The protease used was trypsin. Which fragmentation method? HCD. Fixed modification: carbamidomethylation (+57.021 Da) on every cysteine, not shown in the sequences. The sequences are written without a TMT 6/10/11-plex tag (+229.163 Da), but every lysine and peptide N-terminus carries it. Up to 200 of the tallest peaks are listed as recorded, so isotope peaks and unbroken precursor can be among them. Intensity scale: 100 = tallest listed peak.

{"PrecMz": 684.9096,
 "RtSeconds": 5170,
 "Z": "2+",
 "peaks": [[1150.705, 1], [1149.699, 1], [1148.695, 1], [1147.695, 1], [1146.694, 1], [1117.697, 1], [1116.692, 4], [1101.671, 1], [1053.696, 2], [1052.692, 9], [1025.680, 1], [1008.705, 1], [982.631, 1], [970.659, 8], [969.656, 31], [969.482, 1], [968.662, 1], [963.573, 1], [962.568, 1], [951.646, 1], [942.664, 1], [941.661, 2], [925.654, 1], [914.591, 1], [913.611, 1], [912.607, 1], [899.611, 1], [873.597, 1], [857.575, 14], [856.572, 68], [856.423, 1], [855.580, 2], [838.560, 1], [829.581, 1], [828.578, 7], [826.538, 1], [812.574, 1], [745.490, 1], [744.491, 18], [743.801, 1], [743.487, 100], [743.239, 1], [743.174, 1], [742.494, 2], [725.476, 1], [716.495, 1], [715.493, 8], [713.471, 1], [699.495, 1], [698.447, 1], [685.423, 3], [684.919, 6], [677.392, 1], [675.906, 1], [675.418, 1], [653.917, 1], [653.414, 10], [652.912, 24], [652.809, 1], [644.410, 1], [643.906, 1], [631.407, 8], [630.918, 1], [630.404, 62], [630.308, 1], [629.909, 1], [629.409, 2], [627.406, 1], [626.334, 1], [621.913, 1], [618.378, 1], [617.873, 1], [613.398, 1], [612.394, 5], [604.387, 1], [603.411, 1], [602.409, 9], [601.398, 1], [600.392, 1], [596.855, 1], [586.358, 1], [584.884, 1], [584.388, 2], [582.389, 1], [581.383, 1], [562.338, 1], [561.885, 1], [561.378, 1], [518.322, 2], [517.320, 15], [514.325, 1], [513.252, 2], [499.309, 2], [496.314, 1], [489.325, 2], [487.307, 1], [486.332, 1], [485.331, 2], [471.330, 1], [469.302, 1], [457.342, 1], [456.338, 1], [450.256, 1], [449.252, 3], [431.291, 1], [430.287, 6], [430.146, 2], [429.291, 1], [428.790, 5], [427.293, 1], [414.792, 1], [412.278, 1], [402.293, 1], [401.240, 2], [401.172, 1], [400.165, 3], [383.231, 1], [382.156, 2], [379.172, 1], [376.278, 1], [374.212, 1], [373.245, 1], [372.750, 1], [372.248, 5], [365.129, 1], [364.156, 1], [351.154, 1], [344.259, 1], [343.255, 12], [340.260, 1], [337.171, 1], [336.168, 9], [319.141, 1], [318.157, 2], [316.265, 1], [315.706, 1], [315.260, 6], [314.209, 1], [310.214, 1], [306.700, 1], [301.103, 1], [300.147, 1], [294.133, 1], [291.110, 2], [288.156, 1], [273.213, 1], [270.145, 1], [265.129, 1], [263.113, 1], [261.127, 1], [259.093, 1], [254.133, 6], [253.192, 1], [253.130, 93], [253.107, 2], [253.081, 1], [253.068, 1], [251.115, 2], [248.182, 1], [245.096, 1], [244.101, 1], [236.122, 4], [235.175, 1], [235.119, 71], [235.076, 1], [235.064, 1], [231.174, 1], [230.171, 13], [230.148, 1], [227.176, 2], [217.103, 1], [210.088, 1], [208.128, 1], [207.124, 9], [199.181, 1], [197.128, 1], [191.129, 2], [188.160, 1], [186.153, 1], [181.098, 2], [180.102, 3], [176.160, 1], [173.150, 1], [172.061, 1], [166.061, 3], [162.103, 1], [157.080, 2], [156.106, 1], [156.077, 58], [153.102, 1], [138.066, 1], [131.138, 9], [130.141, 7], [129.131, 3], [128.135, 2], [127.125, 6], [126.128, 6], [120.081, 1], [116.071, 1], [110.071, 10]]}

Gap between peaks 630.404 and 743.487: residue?
Difference 113.083, in line with leucine or isoleucine (L/I) (residue mass 113.084).

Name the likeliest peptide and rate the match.
LSSLIILM[Oxidation]PH
Estimated probability: 0.99

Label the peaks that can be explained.
156.077	y1
253.130	y2
400.165	y3
513.252	y4
626.334	y5
343.255	b1
430.287	b2
517.320	b3
630.404	b4
743.487	b5
856.572	b6
969.656	b7
1116.692	b8
138.066	y1-H2O
235.119	y2-H2O
336.168	y3-CH4SO
382.156	y3-H2O
449.252	y4-CH4SO
562.338	y5-CH4SO
675.418	y6-CH4SO
962.568	y9-CH4SO
412.278	b2-H2O
499.309	b3-H2O
612.394	b4-H2O
725.476	b5-H2O
838.560	b6-H2O
951.646	b7-H2O
1052.692	b8-CH4SO
315.260	a1
402.293	a2
489.325	a3
602.409	a4
715.493	a5
828.578	a6
941.661	a7
652.912	prec-CH4SO++
675.906	prec-H2O++
199.181	int LI-CO
217.103	int M[Oxidation]P-CO
227.176	int LI
245.096	int M[Oxidation]P
261.127	int LM[Oxidation]
270.145	int SSL-H2O
288.156	int SSL
314.209	int SLI
340.260	int LII
374.212	int ILM[Oxidation]
401.240	int SSLI
427.293	int SLII
110.071	imm(H)
230.171	tag ion
126.128	reporter ion
127.125	reporter ion
128.135	reporter ion
129.131	reporter ion
130.141	reporter ion
131.138	reporter ion
157.080	y1 isotope
231.174	tag ion isotope
236.122	y2-H2O isotope
254.133	y2 isotope
316.265	a1 isotope
337.171	y3-CH4SO isotope
344.259	b1 isotope
401.172	y3 isotope
431.291	b2 isotope
450.256	y4-CH4SO isotope
518.322	b3 isotope
603.411	a4 isotope
613.398	b4-H2O isotope
631.407	b4 isotope
653.414	prec-CH4SO++ isotope
653.917	prec-CH4SO++ 2nd isotope
716.495	a5 isotope
744.491	b5 isotope
745.490	b5 2nd isotope
829.581	a6 isotope
857.575	b6 isotope
942.664	a7 isotope
963.573	y9-CH4SO isotope
970.659	b7 isotope
1053.696	b8-CH4SO isotope
1117.697	b8 isotope

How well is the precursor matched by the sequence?
By calculation the m/z is 684.9098, which means an error of -0.2 ppm.